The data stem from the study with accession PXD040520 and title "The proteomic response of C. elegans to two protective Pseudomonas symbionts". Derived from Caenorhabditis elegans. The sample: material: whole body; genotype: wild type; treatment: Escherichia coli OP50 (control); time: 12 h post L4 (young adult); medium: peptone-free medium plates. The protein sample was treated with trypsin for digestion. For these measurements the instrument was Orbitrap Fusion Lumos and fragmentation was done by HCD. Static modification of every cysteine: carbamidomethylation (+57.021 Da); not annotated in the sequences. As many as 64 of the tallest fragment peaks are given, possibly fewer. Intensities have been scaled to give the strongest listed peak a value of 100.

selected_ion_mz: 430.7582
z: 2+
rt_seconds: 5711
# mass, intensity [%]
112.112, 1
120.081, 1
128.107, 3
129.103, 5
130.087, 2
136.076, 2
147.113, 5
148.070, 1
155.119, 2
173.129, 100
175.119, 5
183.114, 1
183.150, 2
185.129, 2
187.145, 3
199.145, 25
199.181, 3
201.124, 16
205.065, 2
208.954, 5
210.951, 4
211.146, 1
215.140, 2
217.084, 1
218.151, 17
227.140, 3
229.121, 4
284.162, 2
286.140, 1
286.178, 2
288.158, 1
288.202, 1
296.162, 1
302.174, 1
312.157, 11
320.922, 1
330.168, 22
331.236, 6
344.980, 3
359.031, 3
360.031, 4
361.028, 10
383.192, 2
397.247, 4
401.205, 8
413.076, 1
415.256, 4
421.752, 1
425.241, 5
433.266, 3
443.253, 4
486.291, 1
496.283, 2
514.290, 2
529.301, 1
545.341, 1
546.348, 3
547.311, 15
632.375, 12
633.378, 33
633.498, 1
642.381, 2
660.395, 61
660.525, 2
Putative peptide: SILDTIAK (confidence 0.95)
Mods: none | Formula: C38H69N9O13 | Precursor error: +0.4 ppm | Bonds covered: 5 of 7 | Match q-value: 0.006 | Protein's organism: Caenorhabditis elegans
Peak labels:
129.103  y(1)-H2O
130.087  y(1)-NH3
147.113  y(1)
173.129  a(2)
183.114  b(2)-H2O
185.129  internal IA
187.145  internal TI-CO
201.124  b(2)
215.140  internal TI
217.084  internal DT
218.151  y(2)
229.121  internal LD
286.178  internal TIA
312.157  internal LDT-H2O
330.168  internal LDT
331.236  y(3)
401.205  internal DTIA
415.256  y(4)-NH3
421.752  p-H2O^2+
443.253  internal ILDT
529.301  y(5)-H2O
547.311  y(5)
642.381  y(6)-H2O
660.395  y(6)